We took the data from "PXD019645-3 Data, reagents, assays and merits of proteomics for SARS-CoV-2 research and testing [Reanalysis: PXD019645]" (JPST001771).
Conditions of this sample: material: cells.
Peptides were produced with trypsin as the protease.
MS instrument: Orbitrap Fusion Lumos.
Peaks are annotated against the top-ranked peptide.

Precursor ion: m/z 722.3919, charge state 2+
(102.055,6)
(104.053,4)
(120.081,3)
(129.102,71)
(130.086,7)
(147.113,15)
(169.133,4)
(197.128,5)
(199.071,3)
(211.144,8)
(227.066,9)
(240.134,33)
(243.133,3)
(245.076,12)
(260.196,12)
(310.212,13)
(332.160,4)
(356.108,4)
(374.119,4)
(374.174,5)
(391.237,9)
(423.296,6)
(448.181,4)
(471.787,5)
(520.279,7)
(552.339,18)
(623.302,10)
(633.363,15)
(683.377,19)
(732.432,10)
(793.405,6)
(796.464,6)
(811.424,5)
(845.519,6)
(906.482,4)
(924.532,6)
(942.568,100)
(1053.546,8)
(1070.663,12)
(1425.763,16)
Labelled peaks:
ion	m/z
y1	147.113
y2	260.196
y3	391.237
y4	520.279
y5	633.363
y6	732.432
y7	845.519
y8	942.568
y8(2+)	471.787
y9	1070.663
b2	245.076
b3	374.119
b7	811.424
b9	1053.546
y1-H2O	129.102
y1-NH3	130.086
b2-H2O	227.066
b3-H2O	356.108
b7-H2O	793.405
a1	102.055
int. PL	211.144
int. LE	243.133
int. PLV	310.212
int. LEM	374.174
int. PLVL	423.296
int. PLVLE	552.339
int. PLVLEM	683.377
M immonium	104.053
Peptide call: EDEKPLVLEMLK
Probability correct: 99%
Mods: none
Precursor error: +0.1 ppm
Backbone bonds with an ion: 10 of 11
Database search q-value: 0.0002
Neutral mass: 1442.769 Da